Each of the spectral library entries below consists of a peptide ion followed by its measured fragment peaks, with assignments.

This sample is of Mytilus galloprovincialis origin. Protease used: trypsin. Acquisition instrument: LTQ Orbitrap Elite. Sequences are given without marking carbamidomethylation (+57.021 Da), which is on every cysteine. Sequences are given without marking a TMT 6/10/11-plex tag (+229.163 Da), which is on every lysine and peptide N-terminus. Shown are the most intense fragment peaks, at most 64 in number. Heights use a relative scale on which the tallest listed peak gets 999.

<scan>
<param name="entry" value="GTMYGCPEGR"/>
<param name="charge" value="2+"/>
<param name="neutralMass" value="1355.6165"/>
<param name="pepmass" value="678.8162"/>
<mz_array>112.0868 115.0867 116.0703 133.0430 136.0758 158.0926 172.1080 175.1190 186.1532 188.1595 199.1080 215.1137 227.1024 230.1702 232.1405 238.1187 251.2474 253.2544 255.2484 255.2608 257.2552 259.1968 259.2615 259.2741 261.2686 284.1238 287.1914 301.1507 326.1461 344.1571 360.2448 381.1224 387.1335 388.2394 398.2037 423.1995 441.2093 444.2562 444.5911 458.2355 463.3080 491.2849 519.2797 533.2256 601.2366 618.2667 654.3483 675.2876 682.3440 739.3649 808.3842 838.3510 871.4003 899.3953 969.3907 1070.4377 1127.4570 1181.4708 1198.4978 1199.4956 1201.5050 1202.5042 1356.6217 2314.9497</mz_array>
<intensity_array>23 14 17 52 57 48 19 81 17 18 61 35 72 115 144 13 198 211 206 201 200 17 208 116 141 24 36 27 18 19 42 20 19 73 26 19 99 342 999 61 15 39 125 13 19 14 38 41 63 106 21 43 117 58 36 17 30 20 50 149 29 103 68 17</intensity_array>
<annotation>"imm. R-NH3" "" "" "imm. C(cam)" "imm. Y" "y1-NH3" "" "y1" "" "" "" "y2-NH3" "" "intact tag" "y2" "" "" "" "" "" "" "a1" "" "" "" "int. PEG" "b1" "" "" "y3-NH3" "a2" "int. YGC" "int. CPE" "b2" "" "" "y4-NH3" "" "" "y4" "" "a3" "b3" "" "y5-NH3" "y5" "a4" "y6" "b4" "b5" "" "y7" "a6" "b6" "y8" "y9" "" "" "" "" "" "" "parent" ""</annotation>
</scan>
Probability correct: 99%